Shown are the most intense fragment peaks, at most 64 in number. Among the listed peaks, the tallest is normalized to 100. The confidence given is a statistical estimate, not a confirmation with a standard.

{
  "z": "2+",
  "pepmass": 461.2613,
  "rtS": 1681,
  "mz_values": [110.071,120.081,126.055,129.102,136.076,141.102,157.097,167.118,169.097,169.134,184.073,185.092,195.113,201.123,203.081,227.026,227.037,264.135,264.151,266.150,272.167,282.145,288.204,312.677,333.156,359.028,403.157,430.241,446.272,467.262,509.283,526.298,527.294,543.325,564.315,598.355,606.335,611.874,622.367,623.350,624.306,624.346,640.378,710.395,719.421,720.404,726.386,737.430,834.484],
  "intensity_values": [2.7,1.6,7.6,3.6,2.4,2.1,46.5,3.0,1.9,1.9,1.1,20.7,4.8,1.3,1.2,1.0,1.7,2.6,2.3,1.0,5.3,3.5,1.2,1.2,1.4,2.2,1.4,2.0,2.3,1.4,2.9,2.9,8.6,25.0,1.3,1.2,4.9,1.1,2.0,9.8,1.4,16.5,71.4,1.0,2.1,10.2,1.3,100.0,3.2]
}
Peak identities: {"288.204": "y2 +RL", "446.272": "y4 +AS", "543.325": "y5 +P", "272.167": "y5++", "640.378": "y6 +P", "737.430": "y7 +P", "834.484": "y8 +P", "185.092": "b2 +SP", "282.145": "b3 +P", "526.298": "y5-NH3", "622.367": "y6-H2O", "623.350": "y6-NH3", "719.421": "y7-H2O", "720.404": "y7-NH3", "264.135": "b3-H2O", "157.097": "a2", "141.102": "int(PA-CO)", "167.118": "int(PP-CO)", "169.097": "int(PA)", "195.113": "int(PP)", "266.150": "int(PPA)", "509.283": "int(PPASR)", "606.335": "int(PPPASR)"}
Putative peptide: SPPPPASRL
How sure: secure, 99%
Elemental formula: C41H68N12O12
Theoretical neutral mass: 920.5080 Da
Share of listed intensity explained: 82%
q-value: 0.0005
Protein: Helicase SRCAP (SRCAP, Q6ZRS2)
Residues: 274-282
Species: Homo sapiens
Observed mass: 920.508 Da
Order not fixed by the main ion series: A6-S7, R8-L9

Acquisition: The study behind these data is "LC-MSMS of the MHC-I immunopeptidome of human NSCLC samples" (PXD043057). In terms of species, the sample is from Homo sapiens. A protease was not used on the sample before the peptides were measured. Source instrument: orbitrap.